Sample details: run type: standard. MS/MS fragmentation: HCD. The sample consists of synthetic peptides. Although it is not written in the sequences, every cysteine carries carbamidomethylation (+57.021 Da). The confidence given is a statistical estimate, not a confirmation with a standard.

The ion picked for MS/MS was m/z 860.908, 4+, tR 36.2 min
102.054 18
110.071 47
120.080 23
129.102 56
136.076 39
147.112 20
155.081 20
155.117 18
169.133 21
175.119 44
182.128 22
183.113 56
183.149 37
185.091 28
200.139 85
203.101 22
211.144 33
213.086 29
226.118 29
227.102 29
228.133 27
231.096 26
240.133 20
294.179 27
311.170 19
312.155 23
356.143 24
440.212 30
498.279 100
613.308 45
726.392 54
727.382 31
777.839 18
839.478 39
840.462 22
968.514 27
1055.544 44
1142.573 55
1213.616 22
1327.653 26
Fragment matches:
| m/z | ion |
|---|---|
| 175.12 | y1 +R |
| 498.28 | y4 +SHV |
| 613.31 | y5 +D |
| 726.39 | y6 +L |
| 839.48 | y7 +I |
| 968.51 | y8 +E |
| 1055.54 | y9 +S |
| 1142.57 | y10 +S |
| 1213.62 | y11 +A |
| 1327.65 | y12 +N |
| 228.13 | b2 +QV |
| 311.17 | b3-H2O |
| 312.16 | b3-NH3 |
| 440.21 | b4-H2O |
| 777.84 | b13-H2O++ |
| 200.14 | a2 |
| 183.15 | internal PL-CO |
| 185.09 | internal DP-CO |
| 203.10 | internal TT |
| 211.14 | internal PL |
| 213.09 | internal DP |
| 227.10 | internal EP |
| 231.10 | internal TE |
| 356.14 | internal EPE |
| 102.05 | imm E |
| 110.07 | imm H |
Peptide matches:
1. QVTEPEEKQMQEDPLTTENASSEILDSHVR	highly likely
Modified residues: none
Theoretical neutral mass: 3439.6049 Da
Explained intensity: 70%
Bonds covered: 11 of 29
Order taken from the database: Q1-V2, T3-E18, S27-V29